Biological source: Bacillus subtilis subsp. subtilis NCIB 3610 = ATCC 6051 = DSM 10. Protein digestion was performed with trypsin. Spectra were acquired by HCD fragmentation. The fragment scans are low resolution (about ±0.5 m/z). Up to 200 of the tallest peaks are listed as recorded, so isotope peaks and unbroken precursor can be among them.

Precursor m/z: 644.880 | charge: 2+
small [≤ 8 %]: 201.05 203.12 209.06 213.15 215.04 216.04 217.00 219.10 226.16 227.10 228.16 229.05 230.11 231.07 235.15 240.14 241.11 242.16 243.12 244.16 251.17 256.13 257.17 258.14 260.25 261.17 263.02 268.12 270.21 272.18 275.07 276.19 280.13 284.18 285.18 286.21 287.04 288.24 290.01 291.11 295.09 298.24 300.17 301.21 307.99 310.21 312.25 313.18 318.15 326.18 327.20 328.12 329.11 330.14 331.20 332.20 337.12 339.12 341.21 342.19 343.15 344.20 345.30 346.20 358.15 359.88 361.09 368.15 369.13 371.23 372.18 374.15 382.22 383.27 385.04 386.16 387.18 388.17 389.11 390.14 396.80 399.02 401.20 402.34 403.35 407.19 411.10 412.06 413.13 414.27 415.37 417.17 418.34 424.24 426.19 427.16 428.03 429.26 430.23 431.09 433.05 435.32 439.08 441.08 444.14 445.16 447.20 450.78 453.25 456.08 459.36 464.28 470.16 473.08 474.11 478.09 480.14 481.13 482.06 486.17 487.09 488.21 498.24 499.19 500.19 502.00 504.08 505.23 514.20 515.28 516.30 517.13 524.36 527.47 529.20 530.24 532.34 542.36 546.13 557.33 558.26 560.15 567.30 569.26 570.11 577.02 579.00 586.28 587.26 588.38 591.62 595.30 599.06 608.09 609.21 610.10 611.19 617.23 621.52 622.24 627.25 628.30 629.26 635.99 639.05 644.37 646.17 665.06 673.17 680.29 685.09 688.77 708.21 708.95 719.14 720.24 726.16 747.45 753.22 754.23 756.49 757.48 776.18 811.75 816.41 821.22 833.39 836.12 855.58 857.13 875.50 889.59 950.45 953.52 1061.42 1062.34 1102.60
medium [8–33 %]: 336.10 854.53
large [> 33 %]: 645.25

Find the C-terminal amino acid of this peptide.
It is lysine (K).

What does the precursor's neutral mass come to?
1287.745 Da, which is the difference m/z − 1.00728 multiplied by 2.

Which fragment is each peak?
260.25 = y2, 318.15 = b3-18, 336.10 = b3, 407.19 = a4, 417.17 = b4-18, 418.34 = b4-18 isotope, 428.03 = y8^2, 435.32 = b4, 444.14 = y4, 532.34 = b5, 557.33 = y5, 635.99 = parent-18^2, 854.53 = y8, 855.58 = y8 isotope

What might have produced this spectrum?
#1 GDYVPSLLLALK 99%

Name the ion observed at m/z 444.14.
It is y4 at m/z 444.14: the last 4 residues (LALK), charge 1+.